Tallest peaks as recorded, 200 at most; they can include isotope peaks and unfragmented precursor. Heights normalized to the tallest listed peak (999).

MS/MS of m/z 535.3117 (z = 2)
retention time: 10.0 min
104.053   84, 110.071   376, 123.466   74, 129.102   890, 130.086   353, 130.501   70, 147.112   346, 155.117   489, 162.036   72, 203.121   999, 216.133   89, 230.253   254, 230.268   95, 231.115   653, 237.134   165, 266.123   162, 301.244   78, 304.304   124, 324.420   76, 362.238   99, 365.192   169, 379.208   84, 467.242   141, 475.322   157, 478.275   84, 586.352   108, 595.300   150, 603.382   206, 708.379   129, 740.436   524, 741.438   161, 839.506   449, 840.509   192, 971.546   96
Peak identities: y1 = 147.112 | y3 = 362.238 | y4 = 475.322 | y5 = 603.382 | y6 = 740.436 | y7 = 839.506 | b2 = 231.115 | b4 = 467.242 | b5 = 595.300 | b6 = 708.379 | y1-H2O = 129.102 | y1-NH3 = 130.086 | y5-NH3 = 586.352 | a2 = 203.121 | int. SK = 216.133 | int. VH = 237.134 | int. HQ = 266.123 | int. VHQ = 365.192 | int. HQL = 379.208 | int. VHQL = 478.275 | Imm-M = 104.053 | Imm-H = 110.071 | y6 M+1 = 741.438 | y7 M+1 = 840.509
Best hit: VMVHQLSKK
P(correct): 0.99
Alternatives: nothing close
Elemental formula: C47H84N14O12S; Calculated mass: 1068.6114 Da; Specificity: one end was not made by the enzyme; Residues the ladder does not order: V1-M2, S7-K8

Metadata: Taxon: Homo sapiens. Sample conditions: strain: HEK293T; material: cells, streptavidin pull-down of biotinylated proteins; treatment: biotin; dose: 500 µM biotin; time: 0.5 h biotin labelling; medium: DMEM with 10% fetal bovine serum. Proteolysis was carried out with trypsin. MS2 spectra: HCD, acquired on LTQ Orbitrap Velos.